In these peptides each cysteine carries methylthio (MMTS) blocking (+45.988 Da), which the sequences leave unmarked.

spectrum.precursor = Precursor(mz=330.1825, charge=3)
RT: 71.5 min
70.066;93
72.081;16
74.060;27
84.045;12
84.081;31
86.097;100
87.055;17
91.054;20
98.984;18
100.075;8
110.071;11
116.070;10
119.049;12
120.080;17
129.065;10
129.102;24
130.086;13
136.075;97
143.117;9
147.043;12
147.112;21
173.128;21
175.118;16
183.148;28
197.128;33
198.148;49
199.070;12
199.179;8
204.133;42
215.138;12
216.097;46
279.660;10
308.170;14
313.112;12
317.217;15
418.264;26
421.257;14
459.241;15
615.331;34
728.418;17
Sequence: YPLGHFVR
Reliability: 0.99
Molecular formula: C48H69N13O10
Monoisotopic mass: 987.5290 Da
Mass error: -3.4 ppm
Explained intensity: 44%
Protein: Exosome complex exonuclease DIS3 (DIS3, Q08162)
Position in protein: 462-469
Protein's organism: Saccharomyces cerevisiae
Precursor neutral mass: 987.526 Da
Residues the ladder does not order: Y1-P2, F6-V7
Fragment assignments: [(70.066, "imm(P)"), (72.081, "imm(V)"), (86.097, "imm(L/I)"), (110.071, "imm(H)"), (120.080, "imm(F)"), (136.075, "imm(Y)"), (175.118, "y1"), (279.660, "y4(2+)"), (308.170, "y5(2+)"), (421.257, "y3"), (615.331, "y5"), (728.418, "y6")]

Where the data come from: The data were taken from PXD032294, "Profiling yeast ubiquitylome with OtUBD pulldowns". The analysed material came from Saccharomyces cerevisiae. The sample: material: whole cell lysate, affinity pulldown eluate; medium: YPD; time: mid-exponential phase. The protease here was trypsin. What were the spectra measured on? Q Exactive.